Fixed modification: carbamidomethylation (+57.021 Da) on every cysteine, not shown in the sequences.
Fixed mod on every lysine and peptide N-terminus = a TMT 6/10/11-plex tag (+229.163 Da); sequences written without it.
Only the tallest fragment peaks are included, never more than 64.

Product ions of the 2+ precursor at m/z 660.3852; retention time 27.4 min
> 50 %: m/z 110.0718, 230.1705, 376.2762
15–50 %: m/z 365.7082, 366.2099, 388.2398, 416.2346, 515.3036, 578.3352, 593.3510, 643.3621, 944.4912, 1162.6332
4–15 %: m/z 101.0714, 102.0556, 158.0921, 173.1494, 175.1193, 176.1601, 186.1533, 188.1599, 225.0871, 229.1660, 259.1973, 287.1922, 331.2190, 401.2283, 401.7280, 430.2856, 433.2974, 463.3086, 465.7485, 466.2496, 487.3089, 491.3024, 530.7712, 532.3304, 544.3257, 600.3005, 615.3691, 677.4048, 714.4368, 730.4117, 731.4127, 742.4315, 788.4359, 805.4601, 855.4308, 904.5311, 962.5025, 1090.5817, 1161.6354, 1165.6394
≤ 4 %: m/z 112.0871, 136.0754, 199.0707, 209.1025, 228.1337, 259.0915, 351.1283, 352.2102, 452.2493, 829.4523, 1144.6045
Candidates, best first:
1) GEVQVSDK: 99%
Formula: C51[13C]8H100N12[15N]2O19
Calculated mass: 1318.7498 Da
Explained intensity: 53%
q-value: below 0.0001
Protein match: Ribosome maturation protein SBDS (Sbds, P70122)
Position in protein: 91-98
Protein's organism: Mus musculus
Neutral mass: 1318.756 Da
Order taken from the database: none
Peak annotations: 101.0714: imm. Q, 102.0556: imm. E, 230.1705: cleaved tag, 259.1973: a1+, 287.1922: b1+, 376.2762: y1+, 388.2398: a2+, 416.2346: b2+, 487.3089: a3+, 491.3024: y2+, 515.3036: b3+, 578.3352: y3+, 615.3691: a4+, 643.3621: b4+, 677.4048: y4+, 714.4368: a5+, 742.4315: b5+, 788.4359: y5-NH3+, 805.4601: y5+, 904.5311: y6+, 944.4912: b7+

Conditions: The sample is from Mus musculus. The protein sample was treated with trypsin for digestion. The instrument in this experiment was Q Exactive HF.